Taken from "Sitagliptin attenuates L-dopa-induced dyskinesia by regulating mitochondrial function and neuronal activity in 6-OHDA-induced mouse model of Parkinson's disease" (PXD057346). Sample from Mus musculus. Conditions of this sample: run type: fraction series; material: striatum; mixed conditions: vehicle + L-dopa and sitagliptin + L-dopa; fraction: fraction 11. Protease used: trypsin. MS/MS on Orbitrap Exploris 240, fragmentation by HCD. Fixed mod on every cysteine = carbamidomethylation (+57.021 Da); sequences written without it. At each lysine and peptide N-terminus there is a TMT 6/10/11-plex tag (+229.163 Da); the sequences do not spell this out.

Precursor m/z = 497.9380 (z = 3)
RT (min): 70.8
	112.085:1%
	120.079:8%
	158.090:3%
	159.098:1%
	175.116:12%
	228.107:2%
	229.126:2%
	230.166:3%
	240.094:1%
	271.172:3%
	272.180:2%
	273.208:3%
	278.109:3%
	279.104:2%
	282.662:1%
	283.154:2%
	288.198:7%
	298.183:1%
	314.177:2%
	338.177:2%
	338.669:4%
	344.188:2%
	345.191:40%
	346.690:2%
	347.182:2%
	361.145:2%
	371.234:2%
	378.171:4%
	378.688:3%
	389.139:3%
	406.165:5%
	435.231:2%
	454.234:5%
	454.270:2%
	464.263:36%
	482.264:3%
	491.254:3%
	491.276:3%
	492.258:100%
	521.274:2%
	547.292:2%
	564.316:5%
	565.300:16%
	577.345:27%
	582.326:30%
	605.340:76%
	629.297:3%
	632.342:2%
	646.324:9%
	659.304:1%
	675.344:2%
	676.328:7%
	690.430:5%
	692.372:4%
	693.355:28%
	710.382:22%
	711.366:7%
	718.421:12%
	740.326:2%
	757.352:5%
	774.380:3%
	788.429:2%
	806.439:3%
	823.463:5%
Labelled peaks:
- 175.116: y1 +R
- 288.198: y2 +L
- 435.231: y3 +M(ox)
- 646.324: y5 +QT(-h2o)
- 774.380: y6 +Q
- 345.191: b1 +D
- 492.258: b2 +F
- 605.340: b3 +L
- 718.421: b4 +L
- 158.090: y1-NH3
- 271.172: y2-NH3
- 371.234: y3-CH4SO
- 454.270: y4-CH4SO
- 582.326: y5-CH4SO
- 629.297: y5-NH3
- 710.382: y6-CH4SO
- 757.352: y6-NH3
- 378.688: y6-H2O^2
- 823.463: y7-CH4SO
- 565.300: y9-H2O^2
- 464.263: a2
- 577.345: a3
- 690.430: a4
- 112.085: immonium R-NH3
- 120.079: immonium F
- 230.166: whole tag
Hits: {"DFLLQQT(-h2o)M(ox)LR": "90%"}
Modified residues: dehydration on T7 and oxidation on M8; Calculated monoisotopic mass: 1490.8118 Da; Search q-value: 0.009; Protein: Lactoylglutathione lyase (Glo1, Q9CPU0); Position in protein: 29-38; Species: Mus musculus; Neutral mass: 1490.792 Da; Order not shown by the fragments: Q6-T7